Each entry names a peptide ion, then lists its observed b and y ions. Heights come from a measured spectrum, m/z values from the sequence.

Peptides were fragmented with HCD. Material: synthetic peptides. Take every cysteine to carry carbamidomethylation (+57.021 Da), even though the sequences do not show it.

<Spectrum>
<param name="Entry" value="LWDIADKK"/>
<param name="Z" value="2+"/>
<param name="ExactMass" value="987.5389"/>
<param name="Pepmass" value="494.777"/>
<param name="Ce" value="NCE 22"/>
<peak_mz>147.113 275.208 300.171 345.195 390.235 415.198 438.235 461.272 528.282 574.356 599.319 689.383 714.346 842.441 875.462</peak_mz>
<ab>5 41 51 1 3 21 22 12 5 16 3 100 19 2 17</ab>
<annotation>"y1" "y2" "b2" "y6²⁺" "y3" "b3" "y7²⁺" "y4" "b4" "y5" "b5" "y6" "b6" "b7" "y7"</annotation>
</Spectrum>

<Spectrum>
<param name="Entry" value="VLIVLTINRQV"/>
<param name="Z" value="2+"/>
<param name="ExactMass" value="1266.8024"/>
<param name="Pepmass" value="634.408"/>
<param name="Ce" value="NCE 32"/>
<peak_mz>118.086 213.160 246.145 326.244 402.246 422.256 425.312 516.289 538.396 629.373 639.444 730.421 843.505 942.573 1022.672 1055.657 1168.741</peak_mz>
<ab>1 100 2 59 4 2 19 18 2 25 1 67 79 64 2 32 3</ab>
<annotation>"y1" "b2" "y2" "b3" "y3" "y7²⁺" "b4" "y4" "b5" "y5" "b6" "y6" "y7" "y8" "b9" "y9" "y10"</annotation>
</Spectrum>

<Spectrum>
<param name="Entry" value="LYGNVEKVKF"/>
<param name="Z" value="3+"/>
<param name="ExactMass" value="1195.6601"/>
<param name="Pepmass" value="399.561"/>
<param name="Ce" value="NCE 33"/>
<peak_mz>166.086 277.155 294.181 334.176 375.231 393.250 432.253 448.219 452.250 460.764 521.345 542.295 650.387 749.456 804.425 863.499 903.493 920.520</peak_mz>
<ab>75 29 100 3 15 33 12 5 13 30 47 15 79 37 3 17 6 42</ab>
<annotation>"y1" "b2" "y2" "b3" "y6²⁺" "y3" "y7²⁺" "b4" "b8²⁺" "y8²⁺" "y4" "y9²⁺" "y5" "y6" "b7" "y7" "b8" "y8"</annotation>
</Spectrum>